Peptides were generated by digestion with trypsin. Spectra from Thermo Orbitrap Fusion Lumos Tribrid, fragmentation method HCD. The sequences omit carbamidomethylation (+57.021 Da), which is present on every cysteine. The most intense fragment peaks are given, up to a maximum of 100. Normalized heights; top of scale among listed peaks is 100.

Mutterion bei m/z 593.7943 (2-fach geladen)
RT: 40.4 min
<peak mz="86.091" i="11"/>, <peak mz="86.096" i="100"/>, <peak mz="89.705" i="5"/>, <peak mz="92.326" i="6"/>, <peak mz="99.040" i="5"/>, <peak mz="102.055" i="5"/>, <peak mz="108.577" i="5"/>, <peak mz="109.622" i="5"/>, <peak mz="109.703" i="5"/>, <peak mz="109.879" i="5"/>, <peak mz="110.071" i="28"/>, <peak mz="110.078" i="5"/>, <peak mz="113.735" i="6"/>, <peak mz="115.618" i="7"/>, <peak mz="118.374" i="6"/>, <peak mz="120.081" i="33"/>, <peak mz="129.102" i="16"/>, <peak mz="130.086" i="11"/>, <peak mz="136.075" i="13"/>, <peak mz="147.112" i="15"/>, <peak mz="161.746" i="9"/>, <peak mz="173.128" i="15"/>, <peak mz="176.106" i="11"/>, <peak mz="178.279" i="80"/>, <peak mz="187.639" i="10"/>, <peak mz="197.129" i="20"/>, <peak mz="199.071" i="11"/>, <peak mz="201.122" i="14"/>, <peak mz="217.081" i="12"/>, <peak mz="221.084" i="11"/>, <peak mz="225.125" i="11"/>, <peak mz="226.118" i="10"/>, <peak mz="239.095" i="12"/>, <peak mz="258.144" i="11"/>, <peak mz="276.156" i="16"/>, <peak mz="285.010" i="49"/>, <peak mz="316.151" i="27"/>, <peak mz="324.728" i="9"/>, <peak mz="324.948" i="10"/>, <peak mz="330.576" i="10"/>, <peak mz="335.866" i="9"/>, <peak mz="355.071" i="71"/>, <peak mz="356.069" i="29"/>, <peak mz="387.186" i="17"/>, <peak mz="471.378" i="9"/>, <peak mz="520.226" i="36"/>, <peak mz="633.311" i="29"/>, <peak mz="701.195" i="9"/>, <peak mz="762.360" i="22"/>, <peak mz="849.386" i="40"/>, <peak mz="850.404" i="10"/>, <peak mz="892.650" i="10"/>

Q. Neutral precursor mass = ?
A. The value is 1185.574 Da, the product of (m/z − 1.00728) and 2.

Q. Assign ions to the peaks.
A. 86.096 = imm. L/I | 849.386 = y_7 | 520.226 = y_4 | 633.311 = y_5 | 762.360 = y_6 | 197.129 = a_2 | 387.186 = y_3-18 | 129.102 = y_1-18 | 276.156 = y_2 | 147.112 = y_1 | 258.144 = y_2-18 | 225.125 = b_2 | 130.086 = y_1-17 | 102.055 = imm. E

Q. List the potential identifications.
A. (-17.03)-QLLSELDEEK [very high, 99%]

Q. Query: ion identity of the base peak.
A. Peak at m/z 86.096, assigned imm. L/I: the immonium ion of leucine or isoleucine.

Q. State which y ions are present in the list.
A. y1, y2, y4, y5, y6 and y7.

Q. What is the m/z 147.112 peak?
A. That peak, m/z 147.112, is y_1: the last residue (K), charge 1+.